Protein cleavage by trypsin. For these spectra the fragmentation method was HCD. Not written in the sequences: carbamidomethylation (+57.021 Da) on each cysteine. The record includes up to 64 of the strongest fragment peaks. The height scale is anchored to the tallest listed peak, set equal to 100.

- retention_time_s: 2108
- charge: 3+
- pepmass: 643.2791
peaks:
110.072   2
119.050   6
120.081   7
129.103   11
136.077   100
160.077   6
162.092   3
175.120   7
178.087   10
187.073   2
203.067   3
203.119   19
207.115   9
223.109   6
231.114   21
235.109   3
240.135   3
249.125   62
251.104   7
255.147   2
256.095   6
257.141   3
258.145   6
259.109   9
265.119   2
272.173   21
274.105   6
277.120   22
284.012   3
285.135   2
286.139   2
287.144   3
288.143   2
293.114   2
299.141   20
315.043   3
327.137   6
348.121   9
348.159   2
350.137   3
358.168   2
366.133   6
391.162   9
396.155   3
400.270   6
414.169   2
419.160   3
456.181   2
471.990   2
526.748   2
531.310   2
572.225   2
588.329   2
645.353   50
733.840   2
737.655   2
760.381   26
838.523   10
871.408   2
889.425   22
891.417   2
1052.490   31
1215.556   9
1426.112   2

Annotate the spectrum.
| m/z | ion |
|---|---|
| 175.120 | y1 |
| 272.173 | y2 |
| 400.270 | y3 |
| 531.310 | y4 |
| 588.329 | y5 |
| 645.353 | y6 |
| 760.381 | y7 |
| 889.425 | y8 |
| 1052.490 | y9 |
| 526.748 | y9 2+ |
| 1215.556 | y10 |
| 277.120 | b2 |
| 348.159 | b3 |
| 255.147 | y2-NH3 |
| 871.408 | y8-H2O |
| 259.109 | b2-H2O |
| 249.125 | a2 |
| 187.073 | internal AD |
| 203.067 | internal DS |
| 207.115 | internal YA-CO |
| 223.109 | internal SY-CO |
| 235.109 | internal YA |
| 251.104 | internal SY |
| 256.095 | internal ADS-H2O |
| 265.119 | internal YE-CO |
| 274.105 | internal ADS |
| 293.114 | internal YE |
| 299.141 | internal YY-CO |
| 327.137 | internal YY |
| 348.121 | internal DSY-H2O |
| 350.137 | internal YAD |
| 366.133 | internal DSY |
| 396.155 | internal SYY-H2O |
| 414.169 | internal SYY |
| 456.181 | internal YYE |
| 136.077 | imm. Y |

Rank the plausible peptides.
(ac)-AYADSYYYEDGGMKPR (99%)

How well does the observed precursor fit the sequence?
The theoretical m/z is 643.2771, which gives an error of +3.1 ppm.

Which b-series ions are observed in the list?
b2 and b3.

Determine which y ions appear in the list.
y1, y2, y3, y4, y5, y6, y7, y8, y9 and y10.